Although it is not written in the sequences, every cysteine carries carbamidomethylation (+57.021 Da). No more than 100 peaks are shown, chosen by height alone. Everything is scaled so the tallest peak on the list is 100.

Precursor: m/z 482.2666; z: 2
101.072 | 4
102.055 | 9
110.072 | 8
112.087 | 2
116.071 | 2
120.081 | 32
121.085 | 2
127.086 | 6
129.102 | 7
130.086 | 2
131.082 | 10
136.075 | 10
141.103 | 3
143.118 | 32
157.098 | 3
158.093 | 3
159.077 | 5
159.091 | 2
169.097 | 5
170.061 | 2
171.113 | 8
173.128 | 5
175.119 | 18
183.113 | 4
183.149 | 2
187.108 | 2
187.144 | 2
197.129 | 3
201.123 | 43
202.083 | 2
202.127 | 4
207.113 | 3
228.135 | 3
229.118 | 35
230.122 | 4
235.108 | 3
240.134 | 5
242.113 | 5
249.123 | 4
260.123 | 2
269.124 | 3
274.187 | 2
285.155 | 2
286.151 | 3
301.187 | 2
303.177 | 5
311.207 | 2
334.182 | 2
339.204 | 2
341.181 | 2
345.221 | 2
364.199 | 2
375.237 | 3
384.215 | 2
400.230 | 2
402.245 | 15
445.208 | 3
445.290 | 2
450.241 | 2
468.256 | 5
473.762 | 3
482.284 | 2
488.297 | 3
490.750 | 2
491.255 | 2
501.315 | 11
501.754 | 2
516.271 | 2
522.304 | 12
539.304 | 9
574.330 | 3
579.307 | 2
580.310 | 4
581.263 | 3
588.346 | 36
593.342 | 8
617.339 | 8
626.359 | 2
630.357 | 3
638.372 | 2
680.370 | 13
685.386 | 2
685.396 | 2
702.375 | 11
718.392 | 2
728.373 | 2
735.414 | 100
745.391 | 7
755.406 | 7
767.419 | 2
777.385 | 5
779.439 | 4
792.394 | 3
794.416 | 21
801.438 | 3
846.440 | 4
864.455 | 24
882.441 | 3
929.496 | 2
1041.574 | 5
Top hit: VEFSVVQR
Confidence: confident, 99%
Theoretical neutral mass: 962.5185 Da; Share of listed intensity explained: 53%
Fragment matches: Q immonium 101.072, E immonium 102.055, R-NH3 immonium 112.087, F immonium 120.081, F immonium isotope 121.085, y1-NH3 158.093, internal SV-H2O 169.097, y1 175.119, internal SV 187.108, a2 201.123, a2 isotope 202.127, internal FS-CO 207.113, internal VQ 228.135, b2 229.118, b2 isotope 230.122, internal FS 235.108, y2-NH3 286.151, y2 303.177, y3 402.245, b4-H2O 445.208, y4 501.315, y5 588.346, y6-NH3 718.392, y6 735.414, y7-H2O 846.440, y7 864.455

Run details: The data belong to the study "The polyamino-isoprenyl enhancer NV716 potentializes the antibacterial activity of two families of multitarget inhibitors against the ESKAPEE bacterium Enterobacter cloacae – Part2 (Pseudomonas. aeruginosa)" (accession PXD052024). The origin of the sample is Pseudomonas aeruginosa BWHPSA046. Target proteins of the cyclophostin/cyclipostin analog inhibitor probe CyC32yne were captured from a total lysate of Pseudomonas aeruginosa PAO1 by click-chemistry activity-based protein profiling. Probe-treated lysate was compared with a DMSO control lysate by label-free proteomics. Recorded for this sample: strain: PAO1; material: total cell lysate; extract: streptavidin enrichment of desthiobiotin-clicked proteins. The sample was digested using trypsin. Instrument of acquisition: Q Exactive Plus. Fragments with a clear isotope pattern were recalculated as singly charged ions.